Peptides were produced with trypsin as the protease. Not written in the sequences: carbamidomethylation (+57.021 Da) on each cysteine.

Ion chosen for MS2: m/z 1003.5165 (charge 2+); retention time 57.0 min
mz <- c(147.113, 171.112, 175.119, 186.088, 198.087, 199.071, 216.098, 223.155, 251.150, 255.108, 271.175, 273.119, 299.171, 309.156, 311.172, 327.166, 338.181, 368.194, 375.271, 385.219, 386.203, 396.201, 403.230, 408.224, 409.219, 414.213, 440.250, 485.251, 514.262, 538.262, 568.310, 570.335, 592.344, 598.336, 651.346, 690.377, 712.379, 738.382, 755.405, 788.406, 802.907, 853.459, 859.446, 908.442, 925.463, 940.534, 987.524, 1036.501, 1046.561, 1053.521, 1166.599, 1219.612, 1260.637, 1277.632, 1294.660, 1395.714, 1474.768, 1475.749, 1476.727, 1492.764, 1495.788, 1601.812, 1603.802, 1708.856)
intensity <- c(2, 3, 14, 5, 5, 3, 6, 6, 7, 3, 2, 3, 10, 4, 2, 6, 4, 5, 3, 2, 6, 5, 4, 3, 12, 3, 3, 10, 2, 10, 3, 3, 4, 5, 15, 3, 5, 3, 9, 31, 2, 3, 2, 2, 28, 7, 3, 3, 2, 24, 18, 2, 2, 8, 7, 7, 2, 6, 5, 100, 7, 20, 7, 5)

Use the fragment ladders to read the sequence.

The precursor is at m/z 1003.5165, its charge is 2+, and its neutral mass is 2005.018 Da.

y-ion ladder, read starting at the C-terminus, from H2O plus a proton (19.018):
y1 175.119: +156.101 = R
y2 338.181: +163.062 = Y
y3 409.219: +71.038 = A
y4 538.262: +129.043 = E
y5 651.346: +113.084 = L/I
y6 788.406: +137.060 = H
y7 925.463: +137.057 = H
y8 1053.521: +128.058 = Q
y9 1166.599: +113.078 = L/I
y10 1294.660: +128.061 = Q
y11 1395.714: +101.054 = T
y12 1492.764: +97.050 = P
From the last y ion up to MH+: 513.26 = unidentified residues

b fragments, read from the N-terminus, starting with one proton (1.007):
b2 171.112: +170.105 = a gap that may be A + V, or G + L/I (this step gives no order)
b3 299.171: +128.059 = Q
b4 386.203: +87.032 = S
b5 514.262: +128.059 = Q

So far the sequence reads {170.105}QSQPTQLQHHLEAYR, with masses in place of the unread parts. L stands for leucine or isoleucine, which have the same mass.

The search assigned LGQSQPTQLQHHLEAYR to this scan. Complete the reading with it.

170.105: LG, 170.106 by calculation
Total: 2005.013 Da calculated, 2005.018 Da from the precursor.

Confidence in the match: high
Peak annotations: 175.119 = y1, 338.181 = y2, 409.219 = y3, 538.262 = y4, 651.346 = y5, 788.406 = y6, 925.463 = y7, 1053.521 = y8, 1166.599 = y9, 1294.660 = y10, 1395.714 = y11, 1492.764 = y12, 171.112 = b2, 299.171 = b3, 386.203 = b4, 514.262 = b5, 908.442 = y7-NH3, 1036.501 = y8-NH3, 1277.632 = y10-NH3, 1475.749 = y12-NH3, 1603.802 = y13-NH3, 368.194 = b4-H2O, 271.175 = a3, 186.088 = GQ internal, 198.087 = QS-H2O internal, 216.098 = QS internal, 223.155 = HL-CO internal, 251.150 = HL internal, 255.108 = GQS-H2O internal, 273.119 = GQS internal, 309.156 = QPT-H2O internal, 327.166 = QPT internal, 440.250 = PTQL internal, 568.310 = PTQLQ internal